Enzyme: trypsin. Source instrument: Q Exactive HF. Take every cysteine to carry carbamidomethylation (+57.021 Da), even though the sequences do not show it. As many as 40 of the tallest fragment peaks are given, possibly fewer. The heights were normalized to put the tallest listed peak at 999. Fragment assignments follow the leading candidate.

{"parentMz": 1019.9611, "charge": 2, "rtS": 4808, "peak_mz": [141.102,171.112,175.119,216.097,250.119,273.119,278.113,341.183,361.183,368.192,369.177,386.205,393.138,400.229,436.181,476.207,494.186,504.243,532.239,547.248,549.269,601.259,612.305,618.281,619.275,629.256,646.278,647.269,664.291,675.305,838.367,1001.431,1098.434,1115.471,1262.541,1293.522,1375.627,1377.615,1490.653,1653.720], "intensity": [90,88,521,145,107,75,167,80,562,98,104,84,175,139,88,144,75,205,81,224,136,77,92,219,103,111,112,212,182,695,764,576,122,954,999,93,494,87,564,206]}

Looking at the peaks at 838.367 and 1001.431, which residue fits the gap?
The spacing comes out at 163.064. That corresponds to tyrosine (Y), residue mass 163.063.

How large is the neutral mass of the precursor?
Multiplying (m/z − 1.00728) by 2 gives a neutral mass of 2037.908 Da.

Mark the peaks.
175.119: y1 +R | 361.183: y3 +AD | 476.207: y4 +D | 547.248: y5 +A | 618.281: y6 +A | 675.305: y7 +G | 838.367: y8 +Y | 1001.431: y9 +Y | 1115.471: y10 +N | 1262.541: y11 +F | 1375.627: y12 +L | 1490.653: y13 +D | 1653.720: y14 +Y | 171.112: b2 +LG | 386.205: b4 +TN | 549.269: b5 +Y | 664.291: b6 +D | 273.119: y2-NH3 | 601.259: y6-NH3 | 1098.434: y10-NH3 | 368.192: b4-H2O | 369.177: b4-NH3 | 532.239: b5-NH3 | 646.278: b6-H2O | 647.269: b6-NH3 | 216.097: internal-TN | 250.119: internal-NY-CO | 278.113: internal-NY | 393.138: internal-NYD | 436.181: internal-GTNY | 494.186: internal-TNYD

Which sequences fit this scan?
LGTNYDLFNYYGAADADR
Certainty: 0.99